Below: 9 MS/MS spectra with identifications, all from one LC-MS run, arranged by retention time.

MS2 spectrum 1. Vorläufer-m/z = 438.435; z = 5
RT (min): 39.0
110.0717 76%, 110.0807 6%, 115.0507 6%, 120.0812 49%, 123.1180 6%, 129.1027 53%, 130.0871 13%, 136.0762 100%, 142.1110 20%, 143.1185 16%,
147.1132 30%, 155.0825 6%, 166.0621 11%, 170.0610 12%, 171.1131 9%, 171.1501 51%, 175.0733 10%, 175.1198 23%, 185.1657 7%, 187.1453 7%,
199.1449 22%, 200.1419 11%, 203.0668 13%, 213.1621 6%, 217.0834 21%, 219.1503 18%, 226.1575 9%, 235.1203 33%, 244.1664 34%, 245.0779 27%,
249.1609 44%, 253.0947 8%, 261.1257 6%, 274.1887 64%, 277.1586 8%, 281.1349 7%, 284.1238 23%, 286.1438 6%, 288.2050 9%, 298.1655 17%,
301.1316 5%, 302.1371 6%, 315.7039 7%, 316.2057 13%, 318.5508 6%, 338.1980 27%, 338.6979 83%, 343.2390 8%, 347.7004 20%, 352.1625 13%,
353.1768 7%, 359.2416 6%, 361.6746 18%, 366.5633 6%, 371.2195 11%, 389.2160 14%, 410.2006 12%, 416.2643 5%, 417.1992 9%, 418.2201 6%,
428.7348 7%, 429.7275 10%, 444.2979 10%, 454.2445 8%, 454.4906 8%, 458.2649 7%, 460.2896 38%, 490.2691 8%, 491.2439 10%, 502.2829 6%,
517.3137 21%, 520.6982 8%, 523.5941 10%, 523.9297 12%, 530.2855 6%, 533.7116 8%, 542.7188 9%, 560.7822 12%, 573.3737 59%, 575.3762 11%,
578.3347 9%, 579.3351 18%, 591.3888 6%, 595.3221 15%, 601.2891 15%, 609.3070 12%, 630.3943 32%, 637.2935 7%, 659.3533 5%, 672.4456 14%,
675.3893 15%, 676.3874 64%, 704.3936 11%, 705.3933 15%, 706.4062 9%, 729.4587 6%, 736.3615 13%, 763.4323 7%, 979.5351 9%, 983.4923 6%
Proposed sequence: LYPHYIGHNLGLDVHDVPK via the M+1 peak (prob. 98%)
Mods: none
Fragment ions: y1 at 147.1132, y2 at 244.1664, y3 at 343.2390, y4 at 458.2649, y5 at 595.3221, y5++ at 298.1655, y6++ at 347.7004, y9 at 979.5351, y9++ at 490.2691, b2 at 277.1586, b8++ at 491.2439, y1-H2O at 129.1027, y1-NH3 at 130.0871, y2-H2O at 226.1575, y6-H2O at 676.3874, y6-H2O++ at 338.6979, a2 at 249.1609, int(GLD) at 286.1438, int(DVH) at 352.1625, imm. H at 110.0717, imm. Y at 136.0762

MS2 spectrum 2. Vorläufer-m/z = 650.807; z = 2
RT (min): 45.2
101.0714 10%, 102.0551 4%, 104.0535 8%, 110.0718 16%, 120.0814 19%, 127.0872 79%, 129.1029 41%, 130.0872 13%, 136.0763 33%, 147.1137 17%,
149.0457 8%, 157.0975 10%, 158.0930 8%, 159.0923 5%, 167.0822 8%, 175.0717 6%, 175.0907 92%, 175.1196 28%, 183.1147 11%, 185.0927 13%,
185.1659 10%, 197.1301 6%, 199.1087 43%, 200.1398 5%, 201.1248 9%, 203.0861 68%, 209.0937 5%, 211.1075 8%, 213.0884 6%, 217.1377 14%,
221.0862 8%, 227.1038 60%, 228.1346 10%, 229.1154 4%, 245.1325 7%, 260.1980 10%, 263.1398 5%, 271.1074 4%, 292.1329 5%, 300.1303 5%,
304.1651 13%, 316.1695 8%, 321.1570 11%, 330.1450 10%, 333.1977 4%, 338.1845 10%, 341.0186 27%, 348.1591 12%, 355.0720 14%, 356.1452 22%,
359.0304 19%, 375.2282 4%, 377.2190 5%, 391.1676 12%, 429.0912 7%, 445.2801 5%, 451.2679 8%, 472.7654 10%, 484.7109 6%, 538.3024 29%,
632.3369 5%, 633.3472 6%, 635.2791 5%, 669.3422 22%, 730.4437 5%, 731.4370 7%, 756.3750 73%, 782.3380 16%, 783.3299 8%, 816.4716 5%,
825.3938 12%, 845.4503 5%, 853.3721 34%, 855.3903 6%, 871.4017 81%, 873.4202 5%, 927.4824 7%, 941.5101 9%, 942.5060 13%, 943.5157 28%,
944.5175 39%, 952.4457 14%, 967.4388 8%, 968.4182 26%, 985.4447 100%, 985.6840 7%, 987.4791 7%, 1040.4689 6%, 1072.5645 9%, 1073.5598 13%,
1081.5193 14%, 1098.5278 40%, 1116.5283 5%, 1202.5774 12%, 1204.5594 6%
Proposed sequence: AMLNN(deam)SMSLYR (prob. 99%)
Mods: deamidation on N5
Fragment ions: y1 at 175.1196, y2 at 338.1845, y3 at 451.2679, y4 at 538.3024, y5 at 669.3422, y6 at 756.3750, y7 at 871.4017, y8 at 985.4447, y9 at 1098.5278, b2 at 203.0861, b3 at 316.1695, y1-NH3 at 158.0930, y2-NH3 at 321.1570, y8-H2O at 967.4388, y8-NH3 at 968.4182, y8-NH3++ at 484.7109, a2 at 175.0907, int(SL-H2O) at 183.1147, int(LN-CO) at 200.1398, int(SL) at 201.1248, int(ML-CO) at 217.1377, int(LN) at 228.1346, int(ML) at 245.1325, imm. M at 104.0535, imm. Y at 136.0763

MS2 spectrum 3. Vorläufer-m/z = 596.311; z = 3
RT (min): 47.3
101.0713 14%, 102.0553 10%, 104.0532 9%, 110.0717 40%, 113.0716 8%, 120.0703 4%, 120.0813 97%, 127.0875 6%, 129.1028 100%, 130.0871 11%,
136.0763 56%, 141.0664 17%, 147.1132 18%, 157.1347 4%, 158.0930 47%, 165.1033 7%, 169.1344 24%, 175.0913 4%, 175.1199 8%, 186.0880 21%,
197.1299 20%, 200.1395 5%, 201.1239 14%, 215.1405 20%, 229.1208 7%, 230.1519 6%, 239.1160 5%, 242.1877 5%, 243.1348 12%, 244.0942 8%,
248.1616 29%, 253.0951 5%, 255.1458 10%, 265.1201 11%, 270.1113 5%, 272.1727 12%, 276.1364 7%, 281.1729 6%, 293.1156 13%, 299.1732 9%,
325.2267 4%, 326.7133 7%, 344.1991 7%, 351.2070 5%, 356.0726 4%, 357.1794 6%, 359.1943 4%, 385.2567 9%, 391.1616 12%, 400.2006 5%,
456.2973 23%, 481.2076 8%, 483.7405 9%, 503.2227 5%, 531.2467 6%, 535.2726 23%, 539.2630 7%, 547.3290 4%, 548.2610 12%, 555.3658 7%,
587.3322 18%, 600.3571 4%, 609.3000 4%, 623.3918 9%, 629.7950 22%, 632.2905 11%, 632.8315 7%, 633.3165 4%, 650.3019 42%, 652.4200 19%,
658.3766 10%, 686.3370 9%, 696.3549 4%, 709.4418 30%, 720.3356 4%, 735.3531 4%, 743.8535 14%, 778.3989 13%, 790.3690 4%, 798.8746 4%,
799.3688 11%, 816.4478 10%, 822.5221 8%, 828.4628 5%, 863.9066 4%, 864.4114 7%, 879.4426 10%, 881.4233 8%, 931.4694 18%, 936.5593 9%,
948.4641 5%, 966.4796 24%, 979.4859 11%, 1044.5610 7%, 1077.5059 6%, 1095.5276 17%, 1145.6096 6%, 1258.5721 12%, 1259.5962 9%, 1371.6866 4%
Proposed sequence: LEYVHTLN(deam)GTAMAIPR (prob. 99%)
Mods: deamidation on N8
Fragment ions: y1 at 175.1199, y2 at 272.1727, y3 at 385.2567, y4 at 456.2973, y5 at 587.3322, y6 at 658.3766, y8 at 816.4478, y9 at 931.4694, y10 at 1044.5610, y11 at 1145.6096, b2 at 243.1348, y1-NH3 at 158.0930, y2-NH3 at 255.1458, y12-H2O++ at 632.8315, y12-NH3++ at 633.3165, a2 at 215.1405, int(YVH) at 400.2006, imm. E at 102.0553, imm. M at 104.0532, imm. H at 110.0717, imm. Y at 136.0763

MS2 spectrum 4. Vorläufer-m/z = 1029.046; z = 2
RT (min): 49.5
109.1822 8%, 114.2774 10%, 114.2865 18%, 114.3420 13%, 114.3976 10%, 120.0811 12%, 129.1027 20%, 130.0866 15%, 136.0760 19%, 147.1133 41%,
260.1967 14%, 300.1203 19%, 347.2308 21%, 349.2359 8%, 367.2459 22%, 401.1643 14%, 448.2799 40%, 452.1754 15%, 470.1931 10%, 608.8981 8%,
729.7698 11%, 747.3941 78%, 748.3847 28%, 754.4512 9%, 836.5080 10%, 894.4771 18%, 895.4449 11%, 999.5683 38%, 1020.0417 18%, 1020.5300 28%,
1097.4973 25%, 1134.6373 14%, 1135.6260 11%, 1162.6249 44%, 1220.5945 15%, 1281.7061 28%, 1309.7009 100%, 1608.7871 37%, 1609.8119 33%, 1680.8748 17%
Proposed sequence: IPRPVSSVYYFPSDTSIK via the M+1 peak (prob. 99%)
Mods: none
Fragment ions: y1 at 147.1133, y2 at 260.1967, y3 at 347.2308, y4 at 448.2799, y7 at 747.3941, y8 at 894.4771, y10 at 1220.5945, b3 at 367.2459, b8 at 836.5080, b9 at 999.5683, b10 at 1162.6249, b11 at 1309.7009, b14 at 1608.7871, y1-H2O at 129.1027, y1-NH3 at 130.0866, b3-H2O at 349.2359, a10 at 1134.6373, a11 at 1281.7061, precursor-NH3++ at 1020.0417, int(PSD) at 300.1203, imm. F at 120.0811, imm. Y at 136.0760

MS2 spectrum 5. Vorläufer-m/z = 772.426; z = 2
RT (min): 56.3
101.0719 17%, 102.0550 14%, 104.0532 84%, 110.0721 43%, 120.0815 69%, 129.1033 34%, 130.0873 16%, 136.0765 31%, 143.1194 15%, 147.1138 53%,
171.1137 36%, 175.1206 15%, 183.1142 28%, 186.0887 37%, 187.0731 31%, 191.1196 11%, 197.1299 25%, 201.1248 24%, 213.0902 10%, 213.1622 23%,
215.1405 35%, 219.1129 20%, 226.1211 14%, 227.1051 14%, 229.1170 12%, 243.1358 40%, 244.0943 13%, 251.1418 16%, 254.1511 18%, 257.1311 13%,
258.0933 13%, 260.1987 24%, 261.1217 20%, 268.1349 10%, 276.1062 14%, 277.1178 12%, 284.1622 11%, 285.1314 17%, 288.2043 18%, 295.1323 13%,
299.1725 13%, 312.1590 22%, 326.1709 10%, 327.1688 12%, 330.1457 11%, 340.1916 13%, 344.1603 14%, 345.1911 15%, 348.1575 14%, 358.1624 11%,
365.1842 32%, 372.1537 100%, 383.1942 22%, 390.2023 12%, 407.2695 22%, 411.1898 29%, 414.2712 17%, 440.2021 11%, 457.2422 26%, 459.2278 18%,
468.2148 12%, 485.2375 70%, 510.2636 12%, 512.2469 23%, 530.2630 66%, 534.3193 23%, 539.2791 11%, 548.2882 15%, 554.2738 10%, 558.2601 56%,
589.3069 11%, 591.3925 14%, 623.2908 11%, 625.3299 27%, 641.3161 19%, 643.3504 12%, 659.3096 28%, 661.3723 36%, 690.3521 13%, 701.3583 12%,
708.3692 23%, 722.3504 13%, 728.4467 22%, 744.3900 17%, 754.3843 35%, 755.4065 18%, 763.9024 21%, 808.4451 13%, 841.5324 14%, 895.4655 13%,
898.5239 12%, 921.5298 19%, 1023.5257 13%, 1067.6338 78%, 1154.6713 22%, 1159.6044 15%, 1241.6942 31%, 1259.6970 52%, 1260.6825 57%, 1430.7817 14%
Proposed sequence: IGMSSPELHAIFLK via the M+1 peak (prob. 99%)
Mods: none
Fragment ions: y1 at 147.1138, y2 at 260.1987, y3 at 407.2695, y5 at 591.3925, y6 at 728.4467, y7 at 841.5324, y9 at 1067.6338, y9++ at 534.3193, y10 at 1154.6713, y11 at 1241.6942, b2 at 171.1137, b10++ at 512.2469, y1-H2O at 129.1033, y1-NH3 at 130.0873, a2 at 143.1194, int(PEL) at 340.1916, int(PELHA) at 548.2882, int(PELHAI) at 661.3723, imm. E at 102.0550, imm. M at 104.0532, imm. H at 110.0721, imm. F at 120.0815

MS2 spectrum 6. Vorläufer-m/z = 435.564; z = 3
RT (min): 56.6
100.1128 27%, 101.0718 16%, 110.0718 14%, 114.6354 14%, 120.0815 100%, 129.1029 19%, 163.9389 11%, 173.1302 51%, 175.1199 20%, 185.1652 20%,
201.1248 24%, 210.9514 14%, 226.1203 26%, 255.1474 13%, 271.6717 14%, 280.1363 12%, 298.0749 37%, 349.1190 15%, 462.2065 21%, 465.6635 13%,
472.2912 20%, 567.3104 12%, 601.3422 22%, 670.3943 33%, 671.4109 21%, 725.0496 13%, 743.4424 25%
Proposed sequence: SM(ox)NLLQELSPR via the M+1 peak (prob. 99%)
Mods: oxidation on M2
Fragment ions: y1 at 175.1199, y4 at 472.2912, y5 at 601.3422, b3 at 349.1190, b4 at 462.2065, y2-NH3 at 255.1474, imm. Q at 101.0718

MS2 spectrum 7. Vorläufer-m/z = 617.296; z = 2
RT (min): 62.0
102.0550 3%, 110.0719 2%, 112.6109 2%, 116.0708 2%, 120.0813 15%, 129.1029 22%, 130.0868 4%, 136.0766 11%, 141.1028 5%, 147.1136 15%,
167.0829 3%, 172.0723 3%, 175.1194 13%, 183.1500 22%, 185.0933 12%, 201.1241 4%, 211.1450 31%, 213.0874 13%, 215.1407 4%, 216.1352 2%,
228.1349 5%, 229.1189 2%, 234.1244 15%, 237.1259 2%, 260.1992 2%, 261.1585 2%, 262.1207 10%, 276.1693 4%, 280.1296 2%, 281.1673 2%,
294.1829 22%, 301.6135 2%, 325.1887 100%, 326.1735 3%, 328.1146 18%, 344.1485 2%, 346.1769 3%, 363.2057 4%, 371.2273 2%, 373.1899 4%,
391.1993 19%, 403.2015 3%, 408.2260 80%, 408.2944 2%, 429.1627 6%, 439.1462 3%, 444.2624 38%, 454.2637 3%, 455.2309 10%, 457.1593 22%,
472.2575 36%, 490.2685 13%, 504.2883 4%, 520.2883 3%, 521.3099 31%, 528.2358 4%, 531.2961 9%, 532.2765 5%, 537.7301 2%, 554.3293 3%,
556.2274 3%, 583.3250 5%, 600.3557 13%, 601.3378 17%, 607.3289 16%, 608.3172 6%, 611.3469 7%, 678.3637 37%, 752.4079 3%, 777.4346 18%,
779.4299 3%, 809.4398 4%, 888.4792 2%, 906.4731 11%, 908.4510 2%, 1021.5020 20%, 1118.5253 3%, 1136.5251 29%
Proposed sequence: PDDEVASMLTR (prob. 99%)
Mods: none
Fragment ions: y1 at 175.1194, y2 at 276.1693, y4 at 520.2883, y5 at 607.3289, y6 at 678.3637, y7 at 777.4346, y8 at 906.4731, y9 at 1021.5020, y10 at 1136.5251, b2 at 213.0874, b3 at 328.1146, b4 at 457.1593, b5 at 556.2274, y10-H2O at 1118.5253, b4-H2O at 439.1462, a2 at 185.0933, a4 at 429.1627, a5 at 528.2358, int(DEV) at 344.1485, int(ASML) at 403.2015, imm. E at 102.0550

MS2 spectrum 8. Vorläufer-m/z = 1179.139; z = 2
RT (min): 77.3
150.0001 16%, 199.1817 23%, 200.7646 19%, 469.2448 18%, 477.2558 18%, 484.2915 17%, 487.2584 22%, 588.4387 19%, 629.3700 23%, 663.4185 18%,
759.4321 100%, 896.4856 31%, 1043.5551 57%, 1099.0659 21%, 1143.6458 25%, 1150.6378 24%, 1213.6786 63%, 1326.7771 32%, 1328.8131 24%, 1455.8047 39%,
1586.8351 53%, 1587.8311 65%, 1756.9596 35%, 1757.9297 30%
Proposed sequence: LLGSASAGIMEIAVFHPVDTISK via the M+1 peak (prob. 90%)
Mods: none
Fragment ions: y7 at 759.4321, y8 at 896.4856, y9 at 1043.5551, y11 at 1213.6786, y12 at 1326.7771, y13 at 1455.8047, y14 at 1586.8351, y16 at 1756.9596, a2 at 199.1817, y14 iso1 at 1587.8311

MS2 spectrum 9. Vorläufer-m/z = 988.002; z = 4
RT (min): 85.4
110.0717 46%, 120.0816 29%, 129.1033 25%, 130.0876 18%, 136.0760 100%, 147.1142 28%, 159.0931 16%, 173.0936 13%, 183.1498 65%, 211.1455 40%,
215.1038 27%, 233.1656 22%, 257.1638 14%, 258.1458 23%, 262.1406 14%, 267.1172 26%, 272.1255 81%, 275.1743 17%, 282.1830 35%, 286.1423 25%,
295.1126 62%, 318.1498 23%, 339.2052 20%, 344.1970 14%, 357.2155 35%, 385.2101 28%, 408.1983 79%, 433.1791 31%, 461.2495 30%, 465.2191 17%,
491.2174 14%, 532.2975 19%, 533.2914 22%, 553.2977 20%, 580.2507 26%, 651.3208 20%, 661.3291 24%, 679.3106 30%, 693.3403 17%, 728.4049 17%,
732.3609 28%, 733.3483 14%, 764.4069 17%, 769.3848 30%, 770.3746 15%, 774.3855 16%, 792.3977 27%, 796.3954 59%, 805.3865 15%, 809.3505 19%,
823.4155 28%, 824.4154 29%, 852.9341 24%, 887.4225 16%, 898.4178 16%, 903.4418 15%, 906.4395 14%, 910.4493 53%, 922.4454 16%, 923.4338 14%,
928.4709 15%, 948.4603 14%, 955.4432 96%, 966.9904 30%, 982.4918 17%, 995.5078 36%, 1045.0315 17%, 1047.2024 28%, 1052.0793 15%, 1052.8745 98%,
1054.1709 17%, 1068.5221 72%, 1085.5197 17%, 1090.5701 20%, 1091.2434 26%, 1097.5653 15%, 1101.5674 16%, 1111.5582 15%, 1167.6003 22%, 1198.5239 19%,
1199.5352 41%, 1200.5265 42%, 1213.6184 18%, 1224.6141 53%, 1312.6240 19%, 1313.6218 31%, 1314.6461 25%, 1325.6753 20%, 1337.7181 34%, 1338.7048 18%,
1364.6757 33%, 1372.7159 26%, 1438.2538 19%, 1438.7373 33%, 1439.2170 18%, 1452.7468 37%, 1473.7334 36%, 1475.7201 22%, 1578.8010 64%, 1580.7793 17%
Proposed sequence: VDGLM(ox)FIPIAFTSDHIETLHEIDLGVIGESEYKDK via the M+1 peak (prob. 99%)
Mods: oxidation on M5
Fragment ions: y1 at 147.1142, y2 at 262.1406, y4 at 553.2977, y6 at 769.3848, y7 at 898.4178, y8 at 955.4432, y9 at 1068.5221, y10 at 1167.6003, y11 at 1224.6141, y12 at 1337.7181, y13 at 1452.7468, y24++ at 1364.6757, y26++ at 1473.7334, y28++ at 1578.8010, y28+++ at 1052.8745, y29+++ at 1090.5701, b2 at 215.1038, b3 at 272.1255, b4 at 385.2101, b6 at 679.3106, b7 at 792.3977, y1-H2O at 129.1033, y1-NH3 at 130.0876, b7-CH4SO at 728.4049, b7-H2O at 774.3855, a4 at 357.2155, a6 at 651.3208, a7 at 764.4069, int(PIA) at 282.1830, int(DGL) at 286.1423, int(GLM(ox)) at 318.1498, int(LM(ox)F) at 408.1983, int(DGLM(ox)) at 433.1791, int(GLM(ox)F) at 465.2191, imm. H at 110.0717, imm. F at 120.0816, imm. Y at 136.0760

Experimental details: The sample was sourced from Saccharomyces cerevisiae. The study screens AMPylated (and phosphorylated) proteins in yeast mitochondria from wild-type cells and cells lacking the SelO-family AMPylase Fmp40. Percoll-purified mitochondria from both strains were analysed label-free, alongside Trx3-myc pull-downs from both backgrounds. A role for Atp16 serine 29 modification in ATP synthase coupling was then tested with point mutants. The sample: material: mitochondria; genotype: fmp40 deletion; method: Orbitrap Exploris 480, DDA positive mode. Protein cleavage by trypsin. Fragmentation method: HCD.